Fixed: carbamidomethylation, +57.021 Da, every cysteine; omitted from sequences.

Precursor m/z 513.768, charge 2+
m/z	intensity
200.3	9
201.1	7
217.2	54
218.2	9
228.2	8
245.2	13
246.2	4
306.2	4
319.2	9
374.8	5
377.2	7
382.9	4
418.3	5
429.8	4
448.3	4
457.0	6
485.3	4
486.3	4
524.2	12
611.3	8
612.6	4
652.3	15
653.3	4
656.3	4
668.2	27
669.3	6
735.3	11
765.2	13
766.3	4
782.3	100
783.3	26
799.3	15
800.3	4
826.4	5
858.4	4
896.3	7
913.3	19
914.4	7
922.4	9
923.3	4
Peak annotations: 319.2 -> y3, 418.3 -> y4, 652.3 -> y6, 799.3 -> y7, 457.0 -> y8^2+, 228.2 -> b2, 782.3 -> y7-NH3, 653.3 -> y6 isotope, 783.3 -> y7-NH3 isotope, 800.3 -> y7 isotope
Shortlist: {"NLM(+15.99)SFVTAK": 0.99}
Modified residues: oxidation on M3 | Molecular formula: C45H75N11O14S | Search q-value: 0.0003 | Source protein: Aerobic glycerol-3-phosphate dehydrogenase (glpD, P18158) | Protein positions: 423-431

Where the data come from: The sample is from Bacillus subtilis subsp. subtilis NCIB 3610 = ATCC 6051 = DSM 10. The sample: strain: NCIB 3610; material: pellicle biofilm cells; time: 28 h. enzyme=trypsin. Which fragmentation method? HCD. Low-resolution MS/MS; allow 0.5 m/z on fragment masses.